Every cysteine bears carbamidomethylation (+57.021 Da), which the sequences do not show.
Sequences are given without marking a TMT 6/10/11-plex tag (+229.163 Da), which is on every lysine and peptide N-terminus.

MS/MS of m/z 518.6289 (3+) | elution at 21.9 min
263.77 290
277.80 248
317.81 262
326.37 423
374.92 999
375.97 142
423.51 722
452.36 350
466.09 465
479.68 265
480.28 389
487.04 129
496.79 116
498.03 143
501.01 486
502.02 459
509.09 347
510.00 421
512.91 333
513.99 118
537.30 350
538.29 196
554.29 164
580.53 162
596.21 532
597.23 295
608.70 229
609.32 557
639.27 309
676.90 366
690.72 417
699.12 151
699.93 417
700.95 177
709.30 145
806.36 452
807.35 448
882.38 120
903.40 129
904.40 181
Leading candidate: RPAPPPISGGGYR, probability 0.99
Modifications: only the fixed ones
Calculated mass: 1552.8677 Da
Precursor error: -1.8 ppm
Matched intensity: 53%
Bond coverage: 9 of 12
Measured neutral mass: 1552.865 Da
Termini: one end was not made by the enzyme
Order not shown by the fragments: R1-A3
Peak labels:
277.80: b3^2
326.37: b4^2
374.92: b5^2
423.51: b6^2
452.36: y9^2 or y4
480.28: b7^2
501.01: y10^2
509.09: y5
512.91: prec-18^3
554.29: b3
580.53: b10^2
596.21: y6
609.32: b11^2
690.72: b12^2
709.30: y7
806.36: y8
903.40: y9

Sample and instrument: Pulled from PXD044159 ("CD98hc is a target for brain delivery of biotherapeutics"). The sample analysed here came from Homo sapiens. Proteins were digested with trypsin. The peptide ions were fragmented by CID; the mass spectrometer was Orbitrap Fusion. Fragment masses are of low resolution, good to about 0.5 m/z.